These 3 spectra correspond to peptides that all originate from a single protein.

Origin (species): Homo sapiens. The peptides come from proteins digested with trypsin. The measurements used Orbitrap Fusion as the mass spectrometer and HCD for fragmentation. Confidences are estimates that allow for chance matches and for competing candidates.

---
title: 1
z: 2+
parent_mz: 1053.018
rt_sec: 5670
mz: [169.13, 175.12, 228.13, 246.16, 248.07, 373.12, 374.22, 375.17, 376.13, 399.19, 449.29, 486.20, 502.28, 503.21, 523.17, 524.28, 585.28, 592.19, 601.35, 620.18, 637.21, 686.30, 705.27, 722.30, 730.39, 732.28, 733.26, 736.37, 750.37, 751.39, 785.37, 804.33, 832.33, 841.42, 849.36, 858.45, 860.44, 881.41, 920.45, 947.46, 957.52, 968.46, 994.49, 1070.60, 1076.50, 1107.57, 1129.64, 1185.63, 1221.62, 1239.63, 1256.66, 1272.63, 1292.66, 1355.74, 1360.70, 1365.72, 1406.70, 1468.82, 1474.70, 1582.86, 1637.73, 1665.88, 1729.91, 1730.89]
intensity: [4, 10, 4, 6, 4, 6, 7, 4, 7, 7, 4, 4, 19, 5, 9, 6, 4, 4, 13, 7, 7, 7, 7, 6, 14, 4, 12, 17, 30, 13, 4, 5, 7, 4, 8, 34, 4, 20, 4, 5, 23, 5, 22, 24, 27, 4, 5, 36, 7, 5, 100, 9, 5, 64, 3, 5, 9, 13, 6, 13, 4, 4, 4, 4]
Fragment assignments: 1256.66 is y11, 1355.74 is y12, 1185.63 is y10, 858.45 is y7, 1070.60 is y9, 957.52 is y8, 502.28 is y4, 730.39 is y6, 1468.82 is y13, 1582.86 is y14, 601.35 is y5, 733.26 is b6-NH3, 175.12 is y1, 523.17 is b4, 849.36 is b7, 832.33 is b7-NH3, 374.22 is y3, 620.18 is b5-NH3, 637.21 is b5, 686.30 is b6-CH4SO, 376.13 is b3, 246.16 is y2, 1239.63 is y11-NH3, 732.28 is b6-H2O, 841.42 is y7-NH3, 228.13 is int NL, 248.07 is b2, 1729.91 is y15, 375.17 is int M(ox)NL, 785.37 is b7-CH4SO
Putative peptide: SC(cam)QM(ox)NLVADLVQEVQQAR
Estimated confidence: very high

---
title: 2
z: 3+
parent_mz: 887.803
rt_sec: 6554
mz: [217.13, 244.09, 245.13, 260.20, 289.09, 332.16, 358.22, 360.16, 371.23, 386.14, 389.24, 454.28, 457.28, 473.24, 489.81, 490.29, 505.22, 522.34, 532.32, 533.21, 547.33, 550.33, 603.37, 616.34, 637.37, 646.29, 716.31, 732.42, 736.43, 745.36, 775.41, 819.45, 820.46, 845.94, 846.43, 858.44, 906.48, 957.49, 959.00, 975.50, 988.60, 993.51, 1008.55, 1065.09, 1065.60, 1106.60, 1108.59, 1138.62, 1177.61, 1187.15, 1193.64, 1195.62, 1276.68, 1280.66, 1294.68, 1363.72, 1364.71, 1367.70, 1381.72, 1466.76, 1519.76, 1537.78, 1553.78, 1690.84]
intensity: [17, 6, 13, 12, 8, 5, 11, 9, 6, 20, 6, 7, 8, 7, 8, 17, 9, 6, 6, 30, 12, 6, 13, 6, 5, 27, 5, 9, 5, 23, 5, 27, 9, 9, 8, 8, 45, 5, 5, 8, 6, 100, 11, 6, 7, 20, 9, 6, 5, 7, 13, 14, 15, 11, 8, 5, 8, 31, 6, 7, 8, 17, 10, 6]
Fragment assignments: 993.51 is y9, 906.48 is y8, 1367.70 is y13, 533.21 is b4, 819.45 is y7, 646.29 is b5, 745.36 is b6, 1106.60 is y10, 386.14 is b3, 1537.78 is b14-H2O, 490.29 is y4, 217.13 is int PF-CO, 1276.68 is b11-H2O, 1195.62 is b10, 603.37 is y5, 245.13 is int PF, 1193.64 is y11, 260.20 is y2, 1280.66 is y12, 358.22 is int PFL, 1008.55 is y19^2, 1553.78 is y15, 360.16 is int DPF, 1108.59 is b9, 845.94 is y16^2, 732.42 is y6, 289.09 is b2, 1294.68 is b11, 457.28 is int PFLV, 858.44 is b7, 1364.71 is b12-H2O M+1, 975.50 is y9-H2O, 1187.15 is y22^2, 473.24 is int DPFL, 1466.76 is y14, 389.24 is y3, 1690.84 is y16, 1381.72 is b12, 371.23 is y3-H2O, 1138.62 is y21^2, 1065.09 is y20^2, 1177.61 is b10-H2O, 1363.72 is b12-H2O
Putative peptide: (ac)-MDPFLVLLHSVSSSLSSSELTELK
Estimated confidence: very high

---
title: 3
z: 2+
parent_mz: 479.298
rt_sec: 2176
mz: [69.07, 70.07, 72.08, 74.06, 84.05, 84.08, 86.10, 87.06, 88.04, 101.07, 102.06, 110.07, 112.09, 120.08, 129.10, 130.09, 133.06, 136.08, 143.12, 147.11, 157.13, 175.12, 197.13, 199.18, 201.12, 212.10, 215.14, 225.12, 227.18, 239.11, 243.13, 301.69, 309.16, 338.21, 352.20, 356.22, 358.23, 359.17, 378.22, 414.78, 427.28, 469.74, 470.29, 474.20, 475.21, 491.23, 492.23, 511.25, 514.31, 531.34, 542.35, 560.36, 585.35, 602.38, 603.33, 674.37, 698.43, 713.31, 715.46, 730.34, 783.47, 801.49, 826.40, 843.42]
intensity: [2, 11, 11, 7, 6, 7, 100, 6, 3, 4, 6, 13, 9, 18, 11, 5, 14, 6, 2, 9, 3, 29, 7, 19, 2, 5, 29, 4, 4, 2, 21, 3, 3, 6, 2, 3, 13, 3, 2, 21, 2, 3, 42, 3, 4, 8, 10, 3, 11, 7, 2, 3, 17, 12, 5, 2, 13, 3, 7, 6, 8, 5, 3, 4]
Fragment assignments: 86.10 is immonium L/I, 470.29 is parent-H2O^2, 215.14 is a2, 175.12 is y1, 414.78 is y7^2, 243.13 is b2, 199.18 is int LL-CO, 585.35 is y5-NH3, 358.23 is y6^2, 698.43 is y6-NH3, 602.38 is y5, 514.31 is y4-NH3, 112.09 is immonium R-NH3, 783.47 is b7, 531.34 is y4, 715.46 is y6, 338.21 is b3-H2O, 84.05 is immonium E-H2O, 102.06 is a1, 225.12 is b2-H2O, 227.18 is int LL, 356.22 is b3, 301.69 is y5^2, 427.28 is y3-NH3, 201.12 is int SL
Putative peptide: ELLASLRR
Estimated confidence: high

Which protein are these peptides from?
FAS-associated death domain protein (FADD, Q13158).

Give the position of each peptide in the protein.
MDPFLVLLHSVSSSLSSSELTELK (1-24), ELLASLRR (65-72), SCQMNLVADLVQEVQQAR (167-184).

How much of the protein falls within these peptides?
24% of the protein: 50 of 208 residues.